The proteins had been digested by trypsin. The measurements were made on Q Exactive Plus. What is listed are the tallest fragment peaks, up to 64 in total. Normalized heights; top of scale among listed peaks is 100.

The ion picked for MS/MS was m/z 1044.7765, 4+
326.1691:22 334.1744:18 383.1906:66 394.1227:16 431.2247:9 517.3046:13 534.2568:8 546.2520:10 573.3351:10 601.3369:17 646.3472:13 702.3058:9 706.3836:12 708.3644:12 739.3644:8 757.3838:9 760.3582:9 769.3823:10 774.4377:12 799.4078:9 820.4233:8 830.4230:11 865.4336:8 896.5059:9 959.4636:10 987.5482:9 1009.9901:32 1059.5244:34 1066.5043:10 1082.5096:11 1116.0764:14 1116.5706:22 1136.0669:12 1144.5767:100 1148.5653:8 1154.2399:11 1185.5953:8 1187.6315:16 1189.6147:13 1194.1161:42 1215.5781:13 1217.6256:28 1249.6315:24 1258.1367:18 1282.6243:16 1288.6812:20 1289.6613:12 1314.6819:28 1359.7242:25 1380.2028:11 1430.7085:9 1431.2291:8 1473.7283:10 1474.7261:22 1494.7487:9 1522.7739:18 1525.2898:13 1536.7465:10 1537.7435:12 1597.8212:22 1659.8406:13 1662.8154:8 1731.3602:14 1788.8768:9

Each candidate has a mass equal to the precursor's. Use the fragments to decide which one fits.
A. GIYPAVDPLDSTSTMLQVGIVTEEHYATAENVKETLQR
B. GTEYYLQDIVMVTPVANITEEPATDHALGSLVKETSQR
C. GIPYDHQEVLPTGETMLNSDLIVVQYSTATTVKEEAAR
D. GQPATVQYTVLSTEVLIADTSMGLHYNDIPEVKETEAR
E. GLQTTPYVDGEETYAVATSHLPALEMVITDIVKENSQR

A = GIYPAVDPLDSTSTMLQVGIVTEEHYATAENVKETLQR.

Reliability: almost certain, 99%
Fragment assignments:
| m/z | ion |
|---|---|
| 326.1691 | internal-DPL |
| 334.1744 | b3 |
| 383.1906 | internal-PAVD |
| 431.2247 | b4 |
| 517.3046 | y4 |
| 573.3351 | a6 |
| 601.3369 | b6 |
| 646.3472 | y5 |
| 774.4377 | y6 |
| 830.4230 | y14++ |
| 959.4636 | y16++ |
| 987.5482 | y8 |
| 1009.9901 | y17++ |
| 1059.5244 | y18++ |
| 1116.0764 | y19++ |
| 1116.5706 | y19++ 13C |
| 1136.0669 | y20-NH3++ |
| 1144.5767 | y20++ |
| 1154.2399 | y31+++ |
| 1185.5953 | y21-NH3++ |
| 1187.6315 | y10 |
| 1194.1161 | y21++ |
| 1249.6315 | y22-NH3++ |
| 1258.1367 | y22++ |
| 1288.6812 | y11 |
| 1314.6819 | y23++ |
| 1359.7242 | y12 |
| 1380.2028 | y24++ |
| 1430.7085 | y25++ |
| 1522.7739 | y13 |
| 1659.8406 | y14 |
| 1788.8768 | y15 |